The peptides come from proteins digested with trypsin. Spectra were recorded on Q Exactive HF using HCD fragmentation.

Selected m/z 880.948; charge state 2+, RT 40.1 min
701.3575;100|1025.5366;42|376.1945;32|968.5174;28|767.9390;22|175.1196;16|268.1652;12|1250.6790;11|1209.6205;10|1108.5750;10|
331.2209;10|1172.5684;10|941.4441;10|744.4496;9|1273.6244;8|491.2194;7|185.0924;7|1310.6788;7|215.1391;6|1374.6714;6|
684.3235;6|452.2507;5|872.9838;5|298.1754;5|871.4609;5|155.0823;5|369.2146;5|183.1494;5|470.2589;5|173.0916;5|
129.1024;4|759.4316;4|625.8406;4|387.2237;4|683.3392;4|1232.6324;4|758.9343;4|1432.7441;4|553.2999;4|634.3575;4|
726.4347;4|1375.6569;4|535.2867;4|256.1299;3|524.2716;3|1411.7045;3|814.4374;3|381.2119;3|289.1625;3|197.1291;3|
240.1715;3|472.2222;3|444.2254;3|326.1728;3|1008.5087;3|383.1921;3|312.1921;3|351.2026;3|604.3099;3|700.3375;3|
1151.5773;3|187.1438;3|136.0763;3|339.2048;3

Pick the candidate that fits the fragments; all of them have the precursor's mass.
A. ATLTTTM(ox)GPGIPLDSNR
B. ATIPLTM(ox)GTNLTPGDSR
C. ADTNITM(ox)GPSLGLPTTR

The answer is A.

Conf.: very strong, 99%
Peak identities:
155.08 → b2-H2O
173.09 → b2
175.12 → y1
187.14 → internal TL-CO
197.13 → internal TL-H2O
215.14 → internal TL
268.17 → b3-H2O
289.16 → y2
326.17 → internal PLD
369.21 → b4-H2O
376.19 → y3
387.22 → b4
470.26 → b5-H2O
491.22 → y4
604.31 → y5
683.34 → y6-H2O
684.32 → y6-NH3
701.36 → y6
814.44 → y7
871.46 → y8
968.52 → y9
1008.51 → y10-NH3
1025.54 → y10
1108.58 → y11-CH4SO
1172.57 → y11
1209.62 → y12-CH4SO
1273.62 → y12
1374.67 → y13